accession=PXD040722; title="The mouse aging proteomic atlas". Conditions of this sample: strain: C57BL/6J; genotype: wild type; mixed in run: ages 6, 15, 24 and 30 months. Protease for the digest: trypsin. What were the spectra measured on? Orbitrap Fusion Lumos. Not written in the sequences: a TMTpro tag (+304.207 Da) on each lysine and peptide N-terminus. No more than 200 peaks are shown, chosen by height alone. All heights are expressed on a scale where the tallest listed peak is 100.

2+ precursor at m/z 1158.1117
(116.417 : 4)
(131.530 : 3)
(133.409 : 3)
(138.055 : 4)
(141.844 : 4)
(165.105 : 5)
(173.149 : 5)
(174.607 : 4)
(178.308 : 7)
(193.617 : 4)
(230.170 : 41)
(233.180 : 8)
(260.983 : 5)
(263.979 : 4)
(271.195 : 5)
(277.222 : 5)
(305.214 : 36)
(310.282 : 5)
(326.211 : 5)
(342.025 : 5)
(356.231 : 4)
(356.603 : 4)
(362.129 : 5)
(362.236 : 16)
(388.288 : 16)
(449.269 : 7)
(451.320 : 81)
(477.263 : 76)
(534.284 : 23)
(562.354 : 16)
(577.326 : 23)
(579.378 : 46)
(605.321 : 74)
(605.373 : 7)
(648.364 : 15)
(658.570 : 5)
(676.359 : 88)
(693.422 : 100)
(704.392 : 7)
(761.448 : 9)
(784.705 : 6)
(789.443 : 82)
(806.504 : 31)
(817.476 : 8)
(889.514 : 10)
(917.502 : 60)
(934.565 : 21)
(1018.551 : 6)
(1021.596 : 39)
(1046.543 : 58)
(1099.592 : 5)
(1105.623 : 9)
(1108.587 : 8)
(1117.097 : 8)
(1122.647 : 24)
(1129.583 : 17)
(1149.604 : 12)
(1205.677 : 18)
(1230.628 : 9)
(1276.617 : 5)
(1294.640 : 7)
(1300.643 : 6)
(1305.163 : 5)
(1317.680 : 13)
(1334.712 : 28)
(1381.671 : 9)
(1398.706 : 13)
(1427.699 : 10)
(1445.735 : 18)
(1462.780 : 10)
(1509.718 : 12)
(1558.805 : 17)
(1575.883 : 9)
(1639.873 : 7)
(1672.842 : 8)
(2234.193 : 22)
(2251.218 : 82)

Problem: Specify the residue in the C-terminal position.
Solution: It is lysine (K).

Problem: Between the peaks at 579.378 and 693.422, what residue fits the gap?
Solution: A difference of 114.044 is observed; it matches asparagine (N), residue mass 114.043.

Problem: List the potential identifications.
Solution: GDGAALQEM[Oxidation]TSQINQK, probability 99%

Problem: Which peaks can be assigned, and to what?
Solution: 305.214 -> tag ion; 362.236 -> b1; 449.269 -> a2; 451.320 -> y1; 477.263 -> b2; 534.284 -> b3; 562.354 -> y2-NH3; 577.326 -> a4; 579.378 -> y2; 605.321 -> b4; 648.364 -> a5; 676.359 -> b5; 693.422 -> y3; 761.448 -> a6; 789.443 -> b6; 806.504 -> y4; 917.502 -> b7; 934.565 -> y5; 1018.551 -> a8; 1021.596 -> y6; 1046.543 -> b8; 1105.623 -> y7-NH3; 1122.647 -> y7; 1129.583 -> b9-CH4SO; 1149.604 -> p-NH3^2+; 1205.677 -> y8-CH4SO; 1230.628 -> b10-CH4SO; 1276.617 -> b10-H2O; 1381.671 -> b11; 1462.780 -> y10-CH4SO; 1509.718 -> b12; 1558.805 -> b13-CH4SO; 1639.873 -> y11; 1672.842 -> b14-CH4SO

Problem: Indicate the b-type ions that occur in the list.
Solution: b1, b2, b3, b4, b5, b6, b7, b8, b11 and b12.

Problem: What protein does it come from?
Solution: Pre-rRNA-processing protein TSR2 homolog (Tsr2, Q8C8T8), residues 103 to 118.